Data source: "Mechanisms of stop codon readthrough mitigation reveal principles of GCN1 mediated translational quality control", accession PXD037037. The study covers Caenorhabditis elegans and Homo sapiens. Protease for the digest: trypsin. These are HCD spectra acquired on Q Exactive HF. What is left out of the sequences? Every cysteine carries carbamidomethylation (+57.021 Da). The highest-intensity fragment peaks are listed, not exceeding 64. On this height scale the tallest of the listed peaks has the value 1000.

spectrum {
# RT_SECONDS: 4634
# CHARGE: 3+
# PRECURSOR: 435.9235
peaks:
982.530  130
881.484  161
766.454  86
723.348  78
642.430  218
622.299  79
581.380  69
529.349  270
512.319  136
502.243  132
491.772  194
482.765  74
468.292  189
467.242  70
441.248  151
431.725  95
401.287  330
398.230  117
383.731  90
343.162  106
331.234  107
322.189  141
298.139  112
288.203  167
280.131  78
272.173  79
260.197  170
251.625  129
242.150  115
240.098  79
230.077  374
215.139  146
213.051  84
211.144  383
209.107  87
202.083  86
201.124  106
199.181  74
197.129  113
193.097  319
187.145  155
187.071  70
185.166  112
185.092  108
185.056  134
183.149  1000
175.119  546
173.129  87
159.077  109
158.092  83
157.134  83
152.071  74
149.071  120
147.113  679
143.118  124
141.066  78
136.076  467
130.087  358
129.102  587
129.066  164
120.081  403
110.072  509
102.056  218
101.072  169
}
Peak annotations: 147.113 -> y1 +K, 260.197 -> y2 +I, 331.234 -> y3 +A, 468.292 -> y4 +H, 581.380 -> y5 +I, 766.454 -> y7 +GQ, 383.731 -> y7++, 881.484 -> y8 +N[+0.9840], 441.248 -> y8++, 982.530 -> y9 +T, 491.772 -> y9++, 398.230 -> y11+++ +PL, 211.144 -> b2 +IP, 129.102 -> y1-H2O, 130.087 -> y1-NH3, 482.765 -> y9-H2O++, 183.149 -> a2, 322.189 -> IHA internal, 101.072 -> imm. Q, 110.072 -> imm. H
Peptide candidates:
1) IPLTN[+0.9840]GQIHAIK | 0.99
Elemental formula: C59H100N16O17
Monoisotopic mass: 1304.7452 Da
Bonds covered: 10 of 11
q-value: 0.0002
Protein: Rhomboid-related protein 1 (rom-1, Q19821)
Protein positions: 41-52
Taxon: Caenorhabditis elegans
Neutral mass: 1304.749 Da
Order taken from the database: G6-Q7